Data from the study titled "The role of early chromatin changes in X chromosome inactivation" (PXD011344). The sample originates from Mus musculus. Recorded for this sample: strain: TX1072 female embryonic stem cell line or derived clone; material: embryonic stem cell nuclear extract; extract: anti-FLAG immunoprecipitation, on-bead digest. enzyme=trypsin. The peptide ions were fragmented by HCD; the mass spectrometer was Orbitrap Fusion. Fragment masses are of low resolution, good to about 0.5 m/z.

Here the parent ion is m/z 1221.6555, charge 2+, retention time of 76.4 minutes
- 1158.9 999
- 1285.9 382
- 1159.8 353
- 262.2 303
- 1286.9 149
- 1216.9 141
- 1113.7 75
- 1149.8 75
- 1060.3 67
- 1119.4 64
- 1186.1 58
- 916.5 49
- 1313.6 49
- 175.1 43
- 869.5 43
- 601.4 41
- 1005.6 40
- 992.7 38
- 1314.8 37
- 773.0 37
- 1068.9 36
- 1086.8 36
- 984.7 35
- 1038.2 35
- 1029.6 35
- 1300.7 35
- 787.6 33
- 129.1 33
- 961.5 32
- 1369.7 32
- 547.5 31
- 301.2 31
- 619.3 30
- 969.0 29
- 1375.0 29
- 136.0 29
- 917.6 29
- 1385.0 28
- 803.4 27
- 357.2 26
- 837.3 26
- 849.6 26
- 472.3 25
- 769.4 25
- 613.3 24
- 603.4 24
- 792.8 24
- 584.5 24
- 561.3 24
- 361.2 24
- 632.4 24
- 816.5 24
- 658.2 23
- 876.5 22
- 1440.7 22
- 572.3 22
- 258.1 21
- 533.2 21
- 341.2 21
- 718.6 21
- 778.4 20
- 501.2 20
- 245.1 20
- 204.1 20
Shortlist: {"SMILRGEEILTPLSVQQAVDSR": "90%"}
Modified residues: none; Elemental formula: C104H180N30O35S; Calculated monoisotopic mass: 2441.2948 Da; Explained intensity: 15%; Bond coverage: 8 of 21
Identified fragments: y1 175.1, y2 262.2, y7 803.4, y12 1300.7, b5 601.4, b7 787.6, b8 916.5, b9 1029.6, y2-NH3 245.1, b7-H2O 769.4, b8 13C 917.6